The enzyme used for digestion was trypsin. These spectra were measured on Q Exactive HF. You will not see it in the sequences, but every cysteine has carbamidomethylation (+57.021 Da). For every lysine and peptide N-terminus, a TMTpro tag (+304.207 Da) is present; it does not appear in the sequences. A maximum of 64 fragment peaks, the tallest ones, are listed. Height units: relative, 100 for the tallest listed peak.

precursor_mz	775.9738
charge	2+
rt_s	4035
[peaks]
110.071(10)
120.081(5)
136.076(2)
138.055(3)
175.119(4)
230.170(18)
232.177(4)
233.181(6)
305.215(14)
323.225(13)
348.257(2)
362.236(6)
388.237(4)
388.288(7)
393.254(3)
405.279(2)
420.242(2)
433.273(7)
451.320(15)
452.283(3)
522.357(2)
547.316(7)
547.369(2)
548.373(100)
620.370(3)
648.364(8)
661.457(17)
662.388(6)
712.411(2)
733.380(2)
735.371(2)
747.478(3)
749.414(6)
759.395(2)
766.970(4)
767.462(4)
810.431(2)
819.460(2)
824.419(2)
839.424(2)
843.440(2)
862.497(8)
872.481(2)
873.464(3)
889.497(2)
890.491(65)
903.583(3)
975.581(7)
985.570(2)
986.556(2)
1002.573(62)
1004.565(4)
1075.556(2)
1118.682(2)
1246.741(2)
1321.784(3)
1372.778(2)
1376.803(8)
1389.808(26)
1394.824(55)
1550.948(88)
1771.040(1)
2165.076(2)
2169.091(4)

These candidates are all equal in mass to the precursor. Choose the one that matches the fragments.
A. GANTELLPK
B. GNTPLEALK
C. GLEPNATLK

GANTELLPK, candidate A.

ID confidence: near certain, 99%
Explained peaks:
305.22 cleaved tag
362.24 b1
405.28 a2
433.27 b2
451.32 y1
547.32 b3
548.37 y2
620.37 a4
648.36 b4
661.46 y3
759.40 b5-H2O
766.97 p-H2O^2
767.46 p-NH3^2
862.50 a6
872.48 b6-H2O
873.46 b6-NH3
890.49 b6
903.58 y5
985.57 b7-H2O
986.56 b7-NH3
1118.68 y7
1550.95 p